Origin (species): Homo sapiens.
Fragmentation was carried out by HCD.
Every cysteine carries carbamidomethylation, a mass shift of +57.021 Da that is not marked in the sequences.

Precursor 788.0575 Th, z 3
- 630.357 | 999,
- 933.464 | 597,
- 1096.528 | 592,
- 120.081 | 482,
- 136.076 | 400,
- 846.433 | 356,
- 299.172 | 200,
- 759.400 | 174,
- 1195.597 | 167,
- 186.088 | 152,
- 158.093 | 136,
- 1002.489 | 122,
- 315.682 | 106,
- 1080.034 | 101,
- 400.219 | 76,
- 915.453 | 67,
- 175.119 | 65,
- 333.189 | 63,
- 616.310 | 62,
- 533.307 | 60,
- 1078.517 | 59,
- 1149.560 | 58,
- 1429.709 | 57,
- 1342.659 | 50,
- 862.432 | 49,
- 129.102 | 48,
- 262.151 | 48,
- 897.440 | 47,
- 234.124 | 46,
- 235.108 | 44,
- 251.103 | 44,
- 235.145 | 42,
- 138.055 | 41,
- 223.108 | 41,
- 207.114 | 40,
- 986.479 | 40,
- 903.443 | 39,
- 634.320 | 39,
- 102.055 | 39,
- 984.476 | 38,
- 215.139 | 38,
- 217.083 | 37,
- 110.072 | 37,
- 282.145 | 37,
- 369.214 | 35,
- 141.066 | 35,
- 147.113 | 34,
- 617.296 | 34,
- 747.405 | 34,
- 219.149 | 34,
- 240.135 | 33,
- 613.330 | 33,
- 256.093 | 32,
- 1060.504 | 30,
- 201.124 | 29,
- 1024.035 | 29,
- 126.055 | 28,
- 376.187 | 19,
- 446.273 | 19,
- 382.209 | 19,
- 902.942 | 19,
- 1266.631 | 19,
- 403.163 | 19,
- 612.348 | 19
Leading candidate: NALTSFLDASFVYSSEPSLASR
How sure: very high, 99%
Could also be: none close
Cleavages seen: 19 of 21
Protein: Lactoperoxidase (LPO, P22079)
Organism: Homo sapiens
Residues whose order the peaks leave open: N1-A2, S5-F6
Explained peaks: 630.36 y6 | 933.46 b9 | 1096.53 y10 | 120.08 Imm-F | 136.08 Imm-Y | 846.43 y8 | 299.17 b3 | 759.40 y7 | 1195.60 y11 | 186.09 b2 | 158.09 a2 | 1002.49 b10-H2O | 315.68 y6++ | 1080.03 y20-H2O++ | 400.22 b4 | 915.45 b9-H2O | 175.12 y1 | 333.19 y3 | 616.31 b6-H2O | 533.31 y5 | 1078.52 y10-H2O | 1149.56 b11-H2O | 1429.71 b13 | 1342.66 y12 | 862.43 b8 | 262.15 y2 | 235.11 int SF | 251.10 int YS | 223.11 int YS-CO | 207.11 int SF-CO | 634.32 b6 | 102.06 Imm-E | 215.14 int LT | 217.08 int SE | 282.15 b3-NH3 | 369.21 int PSLA | 617.30 b6-NH3 | 747.41 b7 | 613.33 y6-NH3 | 201.12 int SL | 376.19 int FLD | 446.27 y4 | 382.21 b4-H2O | 1266.63 b12 | 612.35 y6-H2O